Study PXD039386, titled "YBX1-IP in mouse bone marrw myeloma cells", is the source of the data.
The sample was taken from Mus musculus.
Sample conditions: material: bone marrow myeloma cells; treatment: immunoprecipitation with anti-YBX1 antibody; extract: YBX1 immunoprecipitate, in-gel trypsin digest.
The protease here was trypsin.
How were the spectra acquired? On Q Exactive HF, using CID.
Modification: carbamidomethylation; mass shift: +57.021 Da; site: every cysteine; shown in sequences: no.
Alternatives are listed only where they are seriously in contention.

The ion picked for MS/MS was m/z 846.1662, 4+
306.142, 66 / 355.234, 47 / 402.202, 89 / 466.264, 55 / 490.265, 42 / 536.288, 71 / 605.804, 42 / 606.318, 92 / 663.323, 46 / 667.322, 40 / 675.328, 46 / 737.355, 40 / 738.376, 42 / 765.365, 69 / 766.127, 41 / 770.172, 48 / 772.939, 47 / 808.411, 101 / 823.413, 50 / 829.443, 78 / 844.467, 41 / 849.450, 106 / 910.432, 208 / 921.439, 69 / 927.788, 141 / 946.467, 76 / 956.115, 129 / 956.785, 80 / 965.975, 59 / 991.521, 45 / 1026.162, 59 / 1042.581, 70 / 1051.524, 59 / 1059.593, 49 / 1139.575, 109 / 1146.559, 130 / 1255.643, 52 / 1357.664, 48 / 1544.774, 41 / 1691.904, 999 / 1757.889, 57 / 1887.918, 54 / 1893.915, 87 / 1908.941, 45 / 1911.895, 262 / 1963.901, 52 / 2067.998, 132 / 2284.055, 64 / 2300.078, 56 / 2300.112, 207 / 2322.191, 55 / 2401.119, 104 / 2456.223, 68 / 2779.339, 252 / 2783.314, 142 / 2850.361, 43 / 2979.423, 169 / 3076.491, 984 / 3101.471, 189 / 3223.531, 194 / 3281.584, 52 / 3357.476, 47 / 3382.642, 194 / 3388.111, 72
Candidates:
* TGFPLSGSSFTPTHAFLATWEHVGAYEEVSR: fairly confident
Elemental formula: C155H221N39O47; Monoisotopic mass: 3380.6102 Da; Matched intensity: 37%; Bonds covered: 12 of 30; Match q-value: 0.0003
Interpreted peaks: 306.14 b3; 490.27 y4; 910.43 y8; 956.12 y26(3+); 1026.16 y28(3+); 1051.52 y18(2+); 1146.56 y10; 1893.92 y16; 2300.11 y20; 2401.12 y21; 2779.34 y25; 2979.42 y27; 3076.49 y28; 3223.53 y29